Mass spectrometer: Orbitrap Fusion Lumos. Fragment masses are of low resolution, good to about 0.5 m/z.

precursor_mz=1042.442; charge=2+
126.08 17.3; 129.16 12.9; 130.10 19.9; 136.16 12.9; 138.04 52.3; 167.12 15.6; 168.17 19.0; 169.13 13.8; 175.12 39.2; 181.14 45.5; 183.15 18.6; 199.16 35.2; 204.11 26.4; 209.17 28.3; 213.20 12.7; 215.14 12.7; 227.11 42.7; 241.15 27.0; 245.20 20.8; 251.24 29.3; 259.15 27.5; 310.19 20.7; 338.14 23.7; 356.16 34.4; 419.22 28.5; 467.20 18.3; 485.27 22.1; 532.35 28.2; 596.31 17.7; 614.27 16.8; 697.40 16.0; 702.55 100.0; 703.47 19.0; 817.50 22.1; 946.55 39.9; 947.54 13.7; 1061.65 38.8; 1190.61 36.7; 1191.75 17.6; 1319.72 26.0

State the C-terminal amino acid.
Residue: arginine (R).

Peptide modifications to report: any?
Yes. To be listed: phosphorylation on T2.

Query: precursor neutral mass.
It is 2082.869 Da, since (m/z − 1.00728) × 2 gives that value.

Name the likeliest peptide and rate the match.
VT(+79.97)PEEEEEDEDGIIMIR, confident

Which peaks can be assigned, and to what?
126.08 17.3 [?]; 129.16 12.9 [?]; 130.10 19.9 [?]; 136.16 12.9 [?]; 138.04 52.3 [?]; 167.12 15.6 [?]; 168.17 19.0 [?]; 169.13 13.8 [?]; 175.12 39.2 [y1]; 181.14 45.5 [?]; 183.15 18.6 [b2-98]; 199.16 35.2 [?]; 204.11 26.4 [?]; 209.17 28.3 [?]; 213.20 12.7 [?]; 215.14 12.7 [?]; 227.11 42.7 [?]; 241.15 27.0 [?]; 245.20 20.8 [?]; 251.24 29.3 [?]; 259.15 27.5 [?]; 310.19 20.7 [?]; 338.14 23.7 [?]; 356.16 34.4 [?]; 419.22 28.5 [y3]; 467.20 18.3 [?]; 485.27 22.1 [?]; 532.35 28.2 [y4]; 596.31 17.7 [?]; 614.27 16.8 [?]; 697.40 16.0 [?]; 702.55 100.0 [y6]; 703.47 19.0 [y6 iso1]; 817.50 22.1 [y7]; 946.55 39.9 [y8]; 947.54 13.7 [y8 iso1]; 1061.65 38.8 [y9]; 1190.61 36.7 [y10]; 1191.75 17.6 [y10 iso1]; 1319.72 26.0 [y11]

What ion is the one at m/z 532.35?
Assignment for m/z 532.35: y4, i.e. the last 4 residues (IMIR), charge 1+.

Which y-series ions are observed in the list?
y1, y3, y4, y6, y7, y8, y9, y10 and y11.